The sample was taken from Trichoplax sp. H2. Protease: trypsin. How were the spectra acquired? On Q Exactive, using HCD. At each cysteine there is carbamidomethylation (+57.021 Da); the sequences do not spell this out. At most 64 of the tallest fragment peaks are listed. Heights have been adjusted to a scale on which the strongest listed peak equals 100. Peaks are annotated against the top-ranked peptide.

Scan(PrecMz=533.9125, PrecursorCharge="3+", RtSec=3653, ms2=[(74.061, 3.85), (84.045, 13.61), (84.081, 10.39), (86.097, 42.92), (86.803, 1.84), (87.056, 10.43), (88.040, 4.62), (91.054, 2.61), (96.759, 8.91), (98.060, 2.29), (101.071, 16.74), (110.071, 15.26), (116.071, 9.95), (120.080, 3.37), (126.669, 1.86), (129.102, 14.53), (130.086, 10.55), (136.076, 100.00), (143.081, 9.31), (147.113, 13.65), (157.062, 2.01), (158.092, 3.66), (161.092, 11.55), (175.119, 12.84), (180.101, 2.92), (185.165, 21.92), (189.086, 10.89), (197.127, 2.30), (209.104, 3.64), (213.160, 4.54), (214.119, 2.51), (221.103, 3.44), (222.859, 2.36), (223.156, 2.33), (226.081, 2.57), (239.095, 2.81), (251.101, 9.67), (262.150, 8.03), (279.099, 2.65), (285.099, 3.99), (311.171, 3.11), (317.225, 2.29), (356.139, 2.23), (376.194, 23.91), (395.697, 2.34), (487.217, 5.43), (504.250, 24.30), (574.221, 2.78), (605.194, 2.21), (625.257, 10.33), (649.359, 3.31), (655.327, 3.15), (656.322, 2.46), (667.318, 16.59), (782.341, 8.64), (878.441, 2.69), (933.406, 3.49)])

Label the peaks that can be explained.
mz,ion
175.119,y1 +R
262.150,y2 +S
376.194,y3 +N
504.250,y4 +Q
667.318,y5 +Y
782.341,y6 +D
213.160,b2 +VL
655.327,b6
933.406,b8 +YD
158.092,y1-17
185.165,a2
209.104,int. HA
251.101,int. SY
279.099,int. YD
285.099,int. M(ox)H
356.139,int. M(ox)HA
84.045,imm Q-17
86.097,imm L/I
87.056,imm N
88.040,imm D
101.071,imm Q
110.071,imm H
136.076,imm Y

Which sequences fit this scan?
VLM(ox)HASYDYQNSR
Estimated confidence: 99%
Could also be: none close

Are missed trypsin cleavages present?
Zero missed sites.

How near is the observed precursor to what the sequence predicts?
By calculation the m/z is 533.9122, which means an error of +0.6 ppm.